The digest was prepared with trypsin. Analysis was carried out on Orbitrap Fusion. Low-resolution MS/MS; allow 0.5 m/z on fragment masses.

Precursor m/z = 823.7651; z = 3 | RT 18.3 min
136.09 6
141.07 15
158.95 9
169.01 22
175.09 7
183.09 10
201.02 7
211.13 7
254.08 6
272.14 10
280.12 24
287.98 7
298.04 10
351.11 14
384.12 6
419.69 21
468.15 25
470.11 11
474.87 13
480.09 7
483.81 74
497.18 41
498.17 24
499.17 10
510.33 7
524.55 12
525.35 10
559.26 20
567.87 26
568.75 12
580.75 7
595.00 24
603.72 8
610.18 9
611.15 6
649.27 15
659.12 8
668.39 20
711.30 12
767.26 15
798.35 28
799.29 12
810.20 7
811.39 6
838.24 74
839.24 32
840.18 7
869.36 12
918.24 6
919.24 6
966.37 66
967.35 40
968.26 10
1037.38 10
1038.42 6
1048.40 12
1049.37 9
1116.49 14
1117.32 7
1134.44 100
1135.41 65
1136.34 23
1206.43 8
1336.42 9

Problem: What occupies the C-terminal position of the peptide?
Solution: Arginine [R].

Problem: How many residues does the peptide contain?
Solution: Residues: 23.

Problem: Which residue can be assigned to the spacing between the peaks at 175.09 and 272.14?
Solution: The gap is 97.05, which matches proline (P), residue mass 97.05.

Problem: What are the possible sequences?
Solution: RPQQQEAPLSAEPAPASTLPQPR
Match confidence: 0.99

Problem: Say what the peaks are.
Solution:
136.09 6 ?
141.07 15 ?
158.95 9 ?
169.01 22 ?
175.09 7 y(1)
183.09 10 ?
201.02 7 y(3)++
211.13 7 ?
254.08 6 ?
272.14 10 y(2)
280.12 24 ?
287.98 7 ?
298.04 10 ?
351.11 14 ?
384.12 6 b(6)++
419.69 21 b(7)++
468.15 25 b(8)++
470.11 11 ?
474.87 13 ?
480.09 7 y(4)-NH3
483.81 74 y(9)++
497.18 41 y(4)
498.17 24 ?
499.17 10 ?
510.33 7 ?
524.55 12 b(9)++
525.35 10 ?
559.26 20 ?
567.87 26 y(11)++
568.75 12 ?
580.75 7 ?
595.00 24 ?
603.72 8 b(11)++
610.18 9 y(5)
611.15 6 ?
649.27 15 ?
659.12 8 ?
668.39 20 b(12)++
711.30 12 y(6)
767.26 15 b(6)
798.35 28 y(7)
799.29 12 y(7) isotope
810.20 7 a(7)
811.39 6 ?
838.24 74 b(7)
839.24 32 b(7) isotope
840.18 7 ?
869.36 12 y(8)
918.24 6 b(8)-NH3
919.24 6 ?
966.37 66 y(9)
967.35 40 y(9) isotope
968.26 10 ?
1037.38 10 y(10)
1038.42 6 y(10) isotope
1048.40 12 b(9)
1049.37 9 b(9) isotope
1116.49 14 y(11)-H2O
1117.32 7 y(11)-H2O isotope
1134.44 100 y(11)
1135.41 65 ?
1136.34 23 ?
1206.43 8 b(11)
1336.42 9 ?